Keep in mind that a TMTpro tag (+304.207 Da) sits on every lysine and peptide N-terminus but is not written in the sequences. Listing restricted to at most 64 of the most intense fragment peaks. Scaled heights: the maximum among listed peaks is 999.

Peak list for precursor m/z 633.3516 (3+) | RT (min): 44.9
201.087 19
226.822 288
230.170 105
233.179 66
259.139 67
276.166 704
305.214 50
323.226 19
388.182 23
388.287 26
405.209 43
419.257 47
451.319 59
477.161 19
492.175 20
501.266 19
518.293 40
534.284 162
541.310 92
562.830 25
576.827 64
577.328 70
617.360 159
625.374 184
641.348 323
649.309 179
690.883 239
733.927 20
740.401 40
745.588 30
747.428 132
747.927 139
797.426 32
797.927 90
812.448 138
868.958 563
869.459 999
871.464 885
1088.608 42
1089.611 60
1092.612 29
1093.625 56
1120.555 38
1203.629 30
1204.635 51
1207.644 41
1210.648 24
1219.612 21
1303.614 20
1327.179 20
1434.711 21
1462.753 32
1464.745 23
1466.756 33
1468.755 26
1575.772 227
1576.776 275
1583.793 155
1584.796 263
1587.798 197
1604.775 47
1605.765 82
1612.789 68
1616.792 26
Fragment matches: y(2)-17 (259.139), y(2) (276.166), intact tag (305.214), y(3)-17 (388.182), y(3) (405.209), b(1) (419.257), y(4)-17 (501.266), y(4) (518.293), b(2) (534.284), b(4)^2 (541.310), b(5)^2 (576.827), b(5)^2 iso1 (577.328), y(5) (617.360), y(8)^2 (625.374), b(6)^2 (641.348), b(3) (649.309), b(7)^2 (690.883), y(10)^2 (740.401), b(8)^2 (747.428), b(8)^2 iso1 (747.927)
Call: NDDKAEVIETR
Match confidence: very high
Also possible: none in contention
Modified residues: only the fixed ones
Theoretical neutral mass: 1897.0402 Da
Error: -3.8 ppm
Explained intensity: 34%
Bonds covered: 9 of 10
Protein match: Adenylate kinase (adk, P61115)
Location: 159-169
Neutral mass: 1897.033 Da
Residues the ladder does not order: T10-R11

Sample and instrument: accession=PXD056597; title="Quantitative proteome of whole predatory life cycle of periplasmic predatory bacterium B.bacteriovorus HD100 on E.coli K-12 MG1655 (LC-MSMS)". Sampled organism(s): Bdellovibrio bacteriovorus HD100. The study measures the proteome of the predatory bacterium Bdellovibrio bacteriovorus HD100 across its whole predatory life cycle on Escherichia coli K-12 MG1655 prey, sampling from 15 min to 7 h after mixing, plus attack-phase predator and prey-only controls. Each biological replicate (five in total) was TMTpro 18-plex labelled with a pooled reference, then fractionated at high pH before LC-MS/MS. Conditions of this sample: strain: HD100 and K-12 MG1655; material: cell pellet; genotype: wild type; medium: Ca/HEPES buffer. Peptides were generated by digestion with trypsin. Spectra from Orbitrap Fusion Lumos.